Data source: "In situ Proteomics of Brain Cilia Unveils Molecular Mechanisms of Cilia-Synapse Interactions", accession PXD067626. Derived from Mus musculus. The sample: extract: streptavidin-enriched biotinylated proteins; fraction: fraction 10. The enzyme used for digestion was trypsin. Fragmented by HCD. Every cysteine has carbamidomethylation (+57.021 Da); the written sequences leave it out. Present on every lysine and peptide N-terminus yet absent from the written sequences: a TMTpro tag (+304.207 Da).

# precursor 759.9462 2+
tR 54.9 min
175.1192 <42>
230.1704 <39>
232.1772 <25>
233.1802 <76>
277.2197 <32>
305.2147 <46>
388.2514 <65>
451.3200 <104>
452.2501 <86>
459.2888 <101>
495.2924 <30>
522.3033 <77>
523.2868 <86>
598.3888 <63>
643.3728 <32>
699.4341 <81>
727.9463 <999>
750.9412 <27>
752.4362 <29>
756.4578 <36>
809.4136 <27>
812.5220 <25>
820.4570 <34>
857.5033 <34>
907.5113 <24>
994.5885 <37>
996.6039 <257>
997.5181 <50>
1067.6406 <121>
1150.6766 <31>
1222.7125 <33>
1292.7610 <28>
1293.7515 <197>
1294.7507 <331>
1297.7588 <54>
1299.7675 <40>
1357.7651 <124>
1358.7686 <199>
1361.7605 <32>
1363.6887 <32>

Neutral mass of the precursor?
Mass (neutral) 1517.878 Da, computed as (m/z − 1.00728) × 2.

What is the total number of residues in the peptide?
The peptide is 8 residues long.

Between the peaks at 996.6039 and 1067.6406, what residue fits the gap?
A gap of 71.0367 fits alanine (A), residue mass 71.0371.

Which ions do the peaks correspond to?
cleaved tag	305.21
y1	451.32
b1	452.25
b2-CH4SO	459.29
a2	495.29
b2	523.29
y2	598.39
b4-CH4SO	643.37
y3	699.43
p-CH4SO^2	727.95
p-H2O^2	750.94
b5-CH4SO	756.46
y4	812.52
b5	820.46
b6-CH4SO	857.50
y6	996.60
y7	1067.64

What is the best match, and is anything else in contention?
M(ox)APSLTFK, near certain